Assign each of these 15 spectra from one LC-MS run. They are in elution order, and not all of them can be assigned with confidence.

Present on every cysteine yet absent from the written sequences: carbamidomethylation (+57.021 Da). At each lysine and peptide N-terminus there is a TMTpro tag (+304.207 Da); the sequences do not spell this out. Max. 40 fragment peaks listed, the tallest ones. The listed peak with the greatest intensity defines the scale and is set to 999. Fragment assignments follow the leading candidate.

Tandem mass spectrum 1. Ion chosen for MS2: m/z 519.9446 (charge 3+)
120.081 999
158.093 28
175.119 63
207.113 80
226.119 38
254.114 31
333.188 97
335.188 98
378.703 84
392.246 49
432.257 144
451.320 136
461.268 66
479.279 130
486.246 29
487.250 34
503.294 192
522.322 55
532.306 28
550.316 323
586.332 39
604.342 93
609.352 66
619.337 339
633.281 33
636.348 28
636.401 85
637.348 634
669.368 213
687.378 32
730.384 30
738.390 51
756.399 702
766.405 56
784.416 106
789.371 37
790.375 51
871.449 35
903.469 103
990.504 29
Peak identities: 175.119 is y1, 333.188 is y3, 432.257 is y4, 503.294 is y5, 604.342 is y6, 687.378 is y7, 392.246 is b1, 479.279 is b2, 550.316 is b3, 637.348 is b4, 784.416 is b5, 871.449 is b6, 158.093 is y1-NH3, 586.332 is y6-H2O, 669.368 is y7-H2O, 335.188 is y7-H2O 2+, 756.399 is y8-H2O, 378.703 is y8-H2O 2+, 903.469 is y9-H2O, 990.504 is y10-H2O, 461.268 is b2-H2O, 532.306 is b3-H2O, 619.337 is b4-H2O, 766.405 is b5-H2O, 522.322 is a3, 609.352 is a4, 120.081 is Imm-F
Likeliest peptide: SSASFST(-h2o)TAVSAR
Assignment confidence: 0.80
Other possibilities: SSASFSTT(-h2o)AVSAR (0.05)

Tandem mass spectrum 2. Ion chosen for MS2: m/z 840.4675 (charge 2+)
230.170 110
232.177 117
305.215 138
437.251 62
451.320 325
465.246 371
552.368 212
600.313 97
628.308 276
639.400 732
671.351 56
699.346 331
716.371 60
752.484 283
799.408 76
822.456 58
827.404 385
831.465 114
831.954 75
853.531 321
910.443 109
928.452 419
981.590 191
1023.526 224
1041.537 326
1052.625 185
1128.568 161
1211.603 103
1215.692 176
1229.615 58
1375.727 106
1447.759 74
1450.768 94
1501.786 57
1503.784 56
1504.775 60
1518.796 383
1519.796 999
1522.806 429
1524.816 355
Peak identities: 451.320 is y1, 552.368 is y2, 639.400 is y3, 752.484 is y4, 853.531 is y5, 981.590 is y6, 1052.625 is y7, 1215.692 is y8, 465.246 is b1, 628.308 is b2, 699.346 is b3, 827.404 is b4, 928.452 is b5, 1041.537 is b6, 1128.568 is b7, 1229.615 is b8, 910.443 is b5-H2O, 1023.526 is b6-H2O, 1211.603 is b8-H2O, 437.251 is a1, 600.313 is a2, 671.351 is a3, 799.408 is a4, 831.465 is p-H2O 2+, 831.954 is p-NH3 2+, 305.215 is tag ion
Likeliest peptide: CYAQTISTK
Assignment confidence: 0.99
Error: -0.3 ppm | Termini: one end was not made by the enzyme

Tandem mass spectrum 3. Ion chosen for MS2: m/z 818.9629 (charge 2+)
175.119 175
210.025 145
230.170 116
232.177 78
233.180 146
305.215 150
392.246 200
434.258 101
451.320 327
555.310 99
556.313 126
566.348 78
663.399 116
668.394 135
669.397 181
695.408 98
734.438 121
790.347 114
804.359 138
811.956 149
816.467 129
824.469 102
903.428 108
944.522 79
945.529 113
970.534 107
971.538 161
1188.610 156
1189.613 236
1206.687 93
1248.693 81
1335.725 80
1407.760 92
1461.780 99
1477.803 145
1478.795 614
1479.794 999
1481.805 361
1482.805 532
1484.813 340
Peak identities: 451.320 is y1, 566.348 is y2, 392.246 is b1, 555.310 is b2, 668.394 is b3, 305.215 is tag ion
Likeliest peptide: SYLFQQDK
Assignment confidence: 0.50

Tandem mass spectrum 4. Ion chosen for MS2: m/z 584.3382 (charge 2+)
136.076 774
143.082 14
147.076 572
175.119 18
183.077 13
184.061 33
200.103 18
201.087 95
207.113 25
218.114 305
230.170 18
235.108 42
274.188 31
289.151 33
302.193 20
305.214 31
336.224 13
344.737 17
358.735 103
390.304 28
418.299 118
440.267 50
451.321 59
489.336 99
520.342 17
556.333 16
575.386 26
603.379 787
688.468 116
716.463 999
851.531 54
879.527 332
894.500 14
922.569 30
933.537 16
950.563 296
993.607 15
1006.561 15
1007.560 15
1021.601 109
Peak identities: 147.076 is y1, 218.114 is y2, 289.151 is y3, 418.299 is b1, 489.336 is b2, 603.379 is b3, 716.463 is b4, 879.527 is b5, 950.563 is b6, 1021.601 is b7, 200.103 is y2-H2O, 201.087 is y2-NH3, 933.537 is b6-NH3, 390.304 is a1, 575.386 is a3, 688.468 is a4, 851.531 is a5, 922.569 is a6, 993.607 is a7, 143.082 is internal-AA, 207.113 is internal-YA-CO, 235.108 is internal-YA, 136.076 is Imm-Y, 305.214 is tag ion
Likeliest peptide: LANIYAAQ
Assignment confidence: 0.99
Error: -0.1 ppm | Termini: one end was not made by the enzyme

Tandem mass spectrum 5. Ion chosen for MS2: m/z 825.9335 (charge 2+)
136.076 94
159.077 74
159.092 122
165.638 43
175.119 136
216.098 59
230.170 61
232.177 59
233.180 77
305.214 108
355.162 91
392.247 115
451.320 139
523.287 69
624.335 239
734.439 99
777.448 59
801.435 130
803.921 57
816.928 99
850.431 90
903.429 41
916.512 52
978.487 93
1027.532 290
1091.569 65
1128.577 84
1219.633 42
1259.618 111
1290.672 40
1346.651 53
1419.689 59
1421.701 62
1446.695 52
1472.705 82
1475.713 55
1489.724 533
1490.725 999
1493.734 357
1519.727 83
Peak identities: 175.119 is y1, 801.435 is y6, 1027.532 is y8, 1128.577 is y9, 1259.618 is y10, 392.247 is b1, 523.287 is b2, 624.335 is b3, 850.431 is b5, 978.487 is b6, 1091.569 is b7, 1219.633 is b8, 1290.672 is b9, 816.928 is p-H2O 2+, 355.162 is internal-PEQ, 159.092 is Imm-W, 305.214 is tag ion
Likeliest peptide: SMTPEQLQAWR
Assignment confidence: 0.99
Error: +0.3 ppm | Termini: one end was not made by the enzyme

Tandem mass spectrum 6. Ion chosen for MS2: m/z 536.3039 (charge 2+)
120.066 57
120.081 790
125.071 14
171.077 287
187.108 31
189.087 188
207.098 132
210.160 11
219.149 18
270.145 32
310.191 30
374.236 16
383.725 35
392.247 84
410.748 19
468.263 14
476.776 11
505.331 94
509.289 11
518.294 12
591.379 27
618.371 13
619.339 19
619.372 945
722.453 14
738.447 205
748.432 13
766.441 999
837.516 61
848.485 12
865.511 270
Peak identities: 120.066 is y1, 207.098 is y2, 392.247 is b1, 505.331 is b2, 619.372 is b3, 766.441 is b4, 865.511 is b5, 189.087 is y2-H2O, 748.432 is b4-H2O, 848.485 is b5-NH3, 591.379 is a3, 738.447 is a4, 837.516 is a5, 187.108 is internal-VS, 120.081 is Imm-F
Likeliest peptide: SLNFVST
Assignment confidence: 0.99
Error: -0.0 ppm | Termini: one end was not made by the enzyme

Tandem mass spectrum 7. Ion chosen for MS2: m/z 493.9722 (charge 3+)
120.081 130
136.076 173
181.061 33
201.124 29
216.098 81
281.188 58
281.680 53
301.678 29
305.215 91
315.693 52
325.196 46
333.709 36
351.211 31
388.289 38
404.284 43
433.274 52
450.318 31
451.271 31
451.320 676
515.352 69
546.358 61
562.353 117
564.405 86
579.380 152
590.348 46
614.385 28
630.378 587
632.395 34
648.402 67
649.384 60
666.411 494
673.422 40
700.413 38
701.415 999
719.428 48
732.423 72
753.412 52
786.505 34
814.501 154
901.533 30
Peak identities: 451.320 is y1, 579.380 is y2, 666.411 is y3, 333.709 is y3 2+, 515.352 is b2, 630.378 is b3, 701.415 is b4, 814.501 is b5, 901.533 is b6, 562.353 is y2-NH3, 281.680 is y2-NH3 2+, 648.402 is y3-H2O, 649.384 is y3-NH3, 325.196 is y3-NH3 2+, 673.422 is a4, 786.505 is a5, 201.124 is internal-IS, 216.098 is internal-SQ, 305.215 is tag ion
Likeliest peptide: PLDAISQK
Assignment confidence: 0.99
Error: -0.4 ppm

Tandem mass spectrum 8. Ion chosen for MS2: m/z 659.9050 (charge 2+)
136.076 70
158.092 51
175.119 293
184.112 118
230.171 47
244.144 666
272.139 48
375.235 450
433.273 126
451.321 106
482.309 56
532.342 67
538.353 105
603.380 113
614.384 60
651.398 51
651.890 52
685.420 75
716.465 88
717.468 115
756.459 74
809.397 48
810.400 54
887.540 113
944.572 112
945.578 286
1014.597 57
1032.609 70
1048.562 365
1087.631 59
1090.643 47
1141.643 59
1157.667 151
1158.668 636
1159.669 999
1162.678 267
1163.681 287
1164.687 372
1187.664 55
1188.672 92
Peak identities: 175.119 is y1, 375.235 is y3, 433.273 is b1, 532.342 is b2, 603.380 is b3, 716.465 is b4, 944.572 is b6, 158.092 is y1-NH3
Likeliest peptide: QVALLDSLR
Assignment confidence: 0.99
Error: +1.0 ppm | Termini: one end was not made by the enzyme

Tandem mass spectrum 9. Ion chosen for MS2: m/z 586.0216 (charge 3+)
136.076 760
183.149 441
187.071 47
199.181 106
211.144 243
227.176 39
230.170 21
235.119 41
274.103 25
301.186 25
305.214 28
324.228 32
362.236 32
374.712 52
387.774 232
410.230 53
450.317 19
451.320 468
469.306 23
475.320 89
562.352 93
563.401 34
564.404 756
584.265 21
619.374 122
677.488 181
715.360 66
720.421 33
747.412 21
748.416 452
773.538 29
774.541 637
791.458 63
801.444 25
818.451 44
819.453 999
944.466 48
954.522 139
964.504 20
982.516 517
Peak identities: 451.320 is y1, 564.404 is y2, 677.488 is y3, 774.541 is y4, 387.774 is y4 2+, 469.306 is y5 2+, 362.236 is b1, 475.320 is b2, 562.352 is b3, 619.374 is b4, 748.416 is b5, 819.453 is b6, 982.516 is b7, 801.444 is b6-H2O, 964.504 is b7-H2O, 720.421 is a5, 791.458 is a6, 954.522 is a7, 183.149 is internal-PI-CO, 187.071 is internal-GE, 199.181 is internal-II-CO, 211.144 is internal-PI, 227.176 is internal-II, 274.103 is internal-SGE, 324.228 is internal-PII, 136.076 is Imm-Y, 305.214 is tag ion
Likeliest peptide: GLSGEAYPIIK
Assignment confidence: 0.99
Error: +0.1 ppm | Termini: one end was not made by the enzyme

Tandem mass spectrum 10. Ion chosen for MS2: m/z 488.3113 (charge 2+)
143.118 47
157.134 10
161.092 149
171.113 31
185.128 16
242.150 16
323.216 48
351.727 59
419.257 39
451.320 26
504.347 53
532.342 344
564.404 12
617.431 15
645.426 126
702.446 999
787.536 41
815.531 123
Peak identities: 161.092 is y2, 419.257 is b2, 532.342 is b3, 645.426 is b4, 702.446 is b5, 815.531 is b6, 504.347 is a3, 617.431 is a4, 787.536 is a6, 143.118 is internal-GL-CO, 157.134 is internal-LA-CO, 171.113 is internal-GL, 185.128 is internal-LA, 242.150 is internal-GLA
Likeliest peptide: GGLIGLAA
Assignment confidence: 0.99
Error: -0.5 ppm | Termini: one end was not made by the enzyme

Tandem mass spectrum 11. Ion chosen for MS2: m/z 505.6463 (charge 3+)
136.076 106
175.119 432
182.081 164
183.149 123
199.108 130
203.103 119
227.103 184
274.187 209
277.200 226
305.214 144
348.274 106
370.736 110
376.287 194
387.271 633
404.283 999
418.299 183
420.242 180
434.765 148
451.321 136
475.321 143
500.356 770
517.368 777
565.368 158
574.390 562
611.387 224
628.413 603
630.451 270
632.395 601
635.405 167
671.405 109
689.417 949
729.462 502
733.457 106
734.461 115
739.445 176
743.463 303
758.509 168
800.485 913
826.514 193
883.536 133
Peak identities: 175.119 is y1, 274.187 is y2, 387.271 is y3, 500.356 is y4, 628.413 is y5, 729.462 is y6, 826.514 is y7, 883.536 is y8, 404.283 is b1, 517.368 is b2, 632.395 is b3, 689.417 is b4, 611.387 is y5-NH3, 671.405 is b4-H2O, 376.287 is a1, 199.108 is internal-PT, 305.214 is tag ion
Likeliest peptide: VIDGPTQILVR
Assignment confidence: 0.99
Error: +1.2 ppm | Termini: one end was not made by the enzyme

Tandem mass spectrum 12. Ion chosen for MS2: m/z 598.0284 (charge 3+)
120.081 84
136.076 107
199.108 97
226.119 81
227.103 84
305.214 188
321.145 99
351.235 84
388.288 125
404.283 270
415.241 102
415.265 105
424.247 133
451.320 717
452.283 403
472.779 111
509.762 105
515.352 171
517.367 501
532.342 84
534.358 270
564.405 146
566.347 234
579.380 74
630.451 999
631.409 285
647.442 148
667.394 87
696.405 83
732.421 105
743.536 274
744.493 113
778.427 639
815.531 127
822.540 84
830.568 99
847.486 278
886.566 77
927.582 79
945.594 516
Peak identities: 451.320 is y1, 566.347 is y2, 667.394 is y3, 847.486 is y5, 424.247 is y5 2+, 404.283 is b1, 517.367 is b2, 630.451 is b3, 743.536 is b4, 830.568 is b5, 945.594 is b6, 732.421 is y4-H2O, 415.241 is y5-H2O 2+, 927.582 is b6-H2O, 305.214 is tag ion
Likeliest peptide: VLLISDPT(-h2o)TDK
Assignment confidence: 0.85
Error: -0.3 ppm

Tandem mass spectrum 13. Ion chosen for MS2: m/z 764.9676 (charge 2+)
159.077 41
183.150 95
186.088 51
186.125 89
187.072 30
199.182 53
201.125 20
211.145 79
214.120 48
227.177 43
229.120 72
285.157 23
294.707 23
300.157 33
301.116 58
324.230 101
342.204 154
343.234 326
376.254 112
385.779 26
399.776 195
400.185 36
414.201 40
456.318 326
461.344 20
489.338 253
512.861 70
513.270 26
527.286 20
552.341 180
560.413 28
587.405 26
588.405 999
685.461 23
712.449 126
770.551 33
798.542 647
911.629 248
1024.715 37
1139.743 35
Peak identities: 376.254 is b1, 489.338 is b2, 588.405 is b3, 685.461 is b4, 798.542 is b5, 911.629 is b6, 1024.715 is b7, 1139.743 is b8, 461.344 is a2, 560.413 is a3, 770.551 is a5, 159.077 is internal-DA-CO, 183.150 is internal-PI-CO, 186.088 is internal-AN, 186.125 is internal-NV-CO, 187.072 is internal-DA, 199.182 is internal-IL-CO, 201.125 is internal-LD-CO, 211.145 is internal-PI, 214.120 is internal-NV, 227.177 is internal-IL, 229.120 is internal-LD, 285.157 is internal-ANV, 300.157 is internal-LDA, 301.116 is internal-DAN, 324.230 is internal-PIL, 342.204 is internal-LLD, 400.185 is internal-DANV, 414.201 is internal-LDAN, 552.341 is internal-PILLD
Likeliest peptide: AIVPILLDANVS
Assignment confidence: 0.99
Error: +0.6 ppm | Termini: one end was not made by the enzyme

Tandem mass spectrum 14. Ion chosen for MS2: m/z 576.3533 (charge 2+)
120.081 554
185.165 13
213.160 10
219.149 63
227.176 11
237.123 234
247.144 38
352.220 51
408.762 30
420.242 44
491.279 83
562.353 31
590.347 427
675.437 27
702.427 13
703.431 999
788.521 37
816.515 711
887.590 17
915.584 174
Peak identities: 237.123 is y2, 420.242 is b1, 491.279 is b2, 590.347 is b3, 703.431 is b4, 816.515 is b5, 915.584 is b6, 675.437 is a4, 788.521 is a5, 887.590 is a6, 185.165 is internal-VL-CO, 213.160 is internal-VL, 219.149 is internal-VF-CO, 227.176 is internal-LL, 247.144 is internal-VF, 120.081 is Imm-F
Likeliest peptide: DAVLLVFA
Assignment confidence: 0.99
Error: -0.2 ppm | Termini: one end was not made by the enzyme

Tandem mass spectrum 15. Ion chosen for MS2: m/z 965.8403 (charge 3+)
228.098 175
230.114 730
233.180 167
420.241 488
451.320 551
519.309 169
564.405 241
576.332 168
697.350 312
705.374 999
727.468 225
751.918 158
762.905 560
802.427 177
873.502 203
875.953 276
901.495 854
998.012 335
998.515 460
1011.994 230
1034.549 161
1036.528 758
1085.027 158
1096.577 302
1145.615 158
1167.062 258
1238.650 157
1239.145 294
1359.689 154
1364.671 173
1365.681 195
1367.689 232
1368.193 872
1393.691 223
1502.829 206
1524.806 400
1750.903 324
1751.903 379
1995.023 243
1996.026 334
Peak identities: 451.320 is y1, 564.405 is y2, 727.468 is y3, 1502.829 is y10, 751.918 is y10 2+, 1750.903 is y12, 875.953 is y12 2+, 1995.023 is y14, 998.012 is y14 2+, 1238.650 is y19 2+, 420.241 is b1, 519.309 is b2, 576.332 is b3, 705.374 is b4, 802.427 is b5, 901.495 is b6, 1145.615 is b8, 1393.691 is b10, 873.502 is a6, 998.515 is y14 2+ iso1, 1239.145 is y19 2+ iso1, 1751.903 is y12 iso1, 1996.026 is y14 iso1
Likeliest peptide: DVGEPVPFPEPPESFAFYIK, carrying a sodium ion in place of a proton (+21.982 Da) at an undetermined site
Assignment confidence: 0.90

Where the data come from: The sample was taken from Mus musculus. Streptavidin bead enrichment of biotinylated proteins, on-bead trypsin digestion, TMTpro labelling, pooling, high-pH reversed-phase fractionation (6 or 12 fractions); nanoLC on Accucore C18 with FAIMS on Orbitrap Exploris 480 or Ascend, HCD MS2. Sample details: extract: streptavidin-enriched biotinylated proteins; fraction: fraction 7. Digestion: trypsin. Fragmentation | HCD.